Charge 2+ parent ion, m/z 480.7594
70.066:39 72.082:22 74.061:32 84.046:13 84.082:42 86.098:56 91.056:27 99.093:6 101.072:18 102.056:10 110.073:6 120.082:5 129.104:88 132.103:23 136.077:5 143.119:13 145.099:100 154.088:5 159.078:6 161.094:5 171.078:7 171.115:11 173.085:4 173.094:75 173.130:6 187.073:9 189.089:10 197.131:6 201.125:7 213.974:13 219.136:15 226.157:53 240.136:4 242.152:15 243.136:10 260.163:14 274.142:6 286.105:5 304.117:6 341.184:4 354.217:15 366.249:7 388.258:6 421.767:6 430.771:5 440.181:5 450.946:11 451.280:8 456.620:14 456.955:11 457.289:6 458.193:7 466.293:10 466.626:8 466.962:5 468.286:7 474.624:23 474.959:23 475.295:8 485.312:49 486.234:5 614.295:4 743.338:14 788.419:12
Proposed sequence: TATSDPKQL (confidence 99%)
Mods: none
Elemental formula: C40H69N11O16
Matched intensity: 59%
Backbone bonds with an ion: 6 of 8
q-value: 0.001
Organism: Homo sapiens
Observed mass: 959.504 Da
Matched peaks: 70.066: Imm-P, 74.061: a1, 84.046: Imm-Q-NH3, 84.082: Imm-K-NH3, 86.098: Imm-L/I, 101.072: Imm-Q, 132.103: y1, 145.099: a2, 161.094: internal TS-CO, 171.078: internal TS-H2O, 173.094: b2, 189.089: internal TS, 226.157: internal PK, 242.152: y2-H2O, 243.136: y2-NH3, 260.163: y2, 274.142: b3, 286.105: internal TSD-H2O, 304.117: internal TSD, 341.184: internal DPK, 354.217: internal PKQ, 388.258: y3, 458.193: b5-H2O, 468.286: y4-NH3, 485.312: y4, 788.419: y7

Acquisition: The sample is from Homo sapiens. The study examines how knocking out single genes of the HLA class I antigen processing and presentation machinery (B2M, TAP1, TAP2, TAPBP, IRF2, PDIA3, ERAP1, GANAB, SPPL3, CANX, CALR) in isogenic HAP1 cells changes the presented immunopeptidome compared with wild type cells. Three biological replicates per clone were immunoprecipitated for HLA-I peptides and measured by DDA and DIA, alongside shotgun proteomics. Conditions of this sample: strain: HAP1; material: cultured cells; extract: HLA class I immunopeptides (W6/32 immunoprecipitation). No protease was used to prepare these peptides. Spectra were acquired by HCD fragmentation; the instrument was Q Exactive HF.